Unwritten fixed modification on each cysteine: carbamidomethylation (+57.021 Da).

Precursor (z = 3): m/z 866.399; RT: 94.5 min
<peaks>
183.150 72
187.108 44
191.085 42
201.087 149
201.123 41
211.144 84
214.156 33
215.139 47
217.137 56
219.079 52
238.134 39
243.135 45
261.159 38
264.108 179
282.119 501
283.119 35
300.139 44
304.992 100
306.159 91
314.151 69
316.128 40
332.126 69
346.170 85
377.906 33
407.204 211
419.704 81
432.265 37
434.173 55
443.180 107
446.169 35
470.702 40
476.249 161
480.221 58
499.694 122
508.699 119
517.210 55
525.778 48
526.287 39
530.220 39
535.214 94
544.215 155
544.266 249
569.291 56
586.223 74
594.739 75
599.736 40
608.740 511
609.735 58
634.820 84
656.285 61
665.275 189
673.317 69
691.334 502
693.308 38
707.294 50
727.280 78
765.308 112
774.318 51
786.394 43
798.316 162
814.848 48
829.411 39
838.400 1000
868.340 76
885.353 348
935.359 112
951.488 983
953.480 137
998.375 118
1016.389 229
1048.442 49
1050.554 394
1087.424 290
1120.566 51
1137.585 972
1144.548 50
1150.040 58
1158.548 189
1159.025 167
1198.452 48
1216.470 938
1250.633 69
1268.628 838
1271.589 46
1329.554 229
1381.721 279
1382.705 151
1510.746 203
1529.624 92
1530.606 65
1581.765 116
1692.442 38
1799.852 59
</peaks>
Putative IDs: {"SGHPTSCASMAEIMSVLFFHTMR": "99%"}
Molecular formula: C111H173N31O33S4; Calculated monoisotopic mass: 2596.1695 Da; Bond coverage: 17 of 22; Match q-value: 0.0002; Measured neutral mass: 2596.175 Da
Peak annotations:
m/z 838.400: y(6)
m/z 951.488: y(7)
m/z 1137.585: y(9)
m/z 1216.470: b(12)
m/z 1268.628: y(10)
m/z 608.740: b(12) 2+
m/z 691.334: y(5)
m/z 282.119: b(3)
m/z 1050.554: y(8)
m/z 885.353: b(9)
m/z 1087.424: b(11)
m/z 1381.721: y(11)
m/z 544.266: y(4)
m/z 1016.389: b(10)
m/z 1329.554: b(13)
m/z 407.204: y(3)
m/z 1510.746: y(12)
m/z 665.275: b(13) 2+
m/z 1158.548: y(20) 2+
m/z 264.108: b(3)-H2O
m/z 798.316: b(8)
m/z 476.249: y(7) 2+
m/z 544.215: b(11) 2+
m/z 201.087: int AE
m/z 499.694: b(10)-H2O 2+
m/z 508.699: b(10) 2+
m/z 998.375: b(10)-H2O
m/z 1581.765: y(13)
m/z 765.308: b(15)-H2O 2+
m/z 443.180: b(9) 2+
m/z 535.214: b(11)-H2O 2+
m/z 1529.624: b(15)-H2O
m/z 306.159: y(2)
m/z 346.170: y(5) 2+
m/z 634.820: y(10) 2+
m/z 419.704: y(6) 2+
m/z 727.280: b(7)
m/z 332.126: int MAE
m/z 673.317: y(5)-H2O
m/z 1250.633: y(10)-H2O
m/z 656.285: b(13)-H2O 2+
m/z 1799.852: y(15)
m/z 480.221: b(5)
m/z 1150.040: y(20)-NH3 2+
m/z 569.291: y(9) 2+
m/z 517.210: int PTSCA
m/z 434.173: b(9)-H2O 2+
m/z 219.079: int SM
m/z 774.318: b(15) 2+
m/z 1120.566: y(9)-NH3
m/z 1198.452: b(12)-H2O
m/z 525.778: y(8) 2+
m/z 814.848: b(16)-H2O 2+
m/z 215.139: int EI-CO
m/z 243.135: int EI
m/z 187.108: int SV
m/z 191.085: int SM-CO
m/z 599.736: b(12)-H2O 2+
m/z 261.159: int LF
m/z 446.169: int PTSC

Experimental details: Digestion of the proteins employed trypsin. How were the spectra acquired? On Q Exactive HF-X, using HCD.